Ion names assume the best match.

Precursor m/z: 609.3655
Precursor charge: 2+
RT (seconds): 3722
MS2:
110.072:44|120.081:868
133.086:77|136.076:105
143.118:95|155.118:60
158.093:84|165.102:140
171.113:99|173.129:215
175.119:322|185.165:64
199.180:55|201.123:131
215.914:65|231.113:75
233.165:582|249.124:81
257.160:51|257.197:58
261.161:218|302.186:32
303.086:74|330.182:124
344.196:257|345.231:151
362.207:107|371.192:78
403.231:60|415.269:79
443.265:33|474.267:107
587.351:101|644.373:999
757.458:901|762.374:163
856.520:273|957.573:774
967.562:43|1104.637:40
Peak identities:
175.119 y1
474.267 y4
587.351 y5
644.373 y6
757.458 y7
856.520 y8
957.573 y9
1104.637 y10
261.161 b2
362.207 b3
158.093 y1-NH3
257.160 y2-NH3
344.196 b3-H2O
443.265 b4-H2O
233.165 a2
143.118 internal LG-CO
171.113 internal LG
173.129 internal TV-CO
201.123 internal TV
231.113 internal FT-H2O
249.124 internal FT
371.192 internal GIEA
120.081 immonium F
Best candidate: IFTVLGIEAVR (confidence 99%)
Chemical formula: C57H96N14O15
Error: -1.2 ppm
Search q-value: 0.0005
Source protein: DNA-directed RNA polymerase II subunit RPB1 (Polr2a, P08775)
Organism: Mus musculus
Measured neutral mass: 1216.716 Da
Termini: one end was not made by the enzyme

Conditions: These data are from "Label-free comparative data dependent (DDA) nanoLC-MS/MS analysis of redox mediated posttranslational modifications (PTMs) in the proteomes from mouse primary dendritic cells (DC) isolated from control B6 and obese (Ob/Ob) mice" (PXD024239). The analysed material came from Mus musculus. Cleavage enzyme: trypsin. The data come from Q Exactive HF.